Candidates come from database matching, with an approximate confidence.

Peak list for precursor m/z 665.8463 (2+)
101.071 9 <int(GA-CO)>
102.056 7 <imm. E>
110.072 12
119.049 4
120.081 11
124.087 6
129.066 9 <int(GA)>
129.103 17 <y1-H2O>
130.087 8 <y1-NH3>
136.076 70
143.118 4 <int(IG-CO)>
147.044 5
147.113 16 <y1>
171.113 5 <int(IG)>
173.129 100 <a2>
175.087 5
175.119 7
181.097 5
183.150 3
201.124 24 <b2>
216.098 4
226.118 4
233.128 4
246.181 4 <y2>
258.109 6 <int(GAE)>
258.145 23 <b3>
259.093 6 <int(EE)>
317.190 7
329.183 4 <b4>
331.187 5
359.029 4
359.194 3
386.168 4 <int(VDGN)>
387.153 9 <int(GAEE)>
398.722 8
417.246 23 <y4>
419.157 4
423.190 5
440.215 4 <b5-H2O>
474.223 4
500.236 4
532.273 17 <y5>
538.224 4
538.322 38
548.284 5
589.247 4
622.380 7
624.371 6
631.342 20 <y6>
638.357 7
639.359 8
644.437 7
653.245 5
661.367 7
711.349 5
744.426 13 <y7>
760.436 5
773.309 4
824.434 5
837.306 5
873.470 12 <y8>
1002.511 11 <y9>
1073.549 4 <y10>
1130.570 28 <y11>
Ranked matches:
1) SIGAEEIVDGNVK (secure, 99%)
Molecular formula: C56H95N15O22
Precursor error: +0.3 ppm
Cleavages seen: 10 of 12
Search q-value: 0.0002
Precursor neutral mass: 1329.678 Da
Termini: one end was not made by the enzyme
Order not fixed by the main ion series: S1-I2, G10-N11

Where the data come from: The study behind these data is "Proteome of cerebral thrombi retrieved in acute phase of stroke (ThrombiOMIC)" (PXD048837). Derived from Homo sapiens. Conditions of this sample: material: cerebral thrombus; clinical group: acute ischemic stroke with large vessel occlusion; treatment: mechanical thrombectomy; extract: gel portion 130-40 kDa, in-gel tryptic digest. Peptides were produced with trypsin as the protease. The instrument in this experiment was Q Exactive; ions were fragmented by HCD.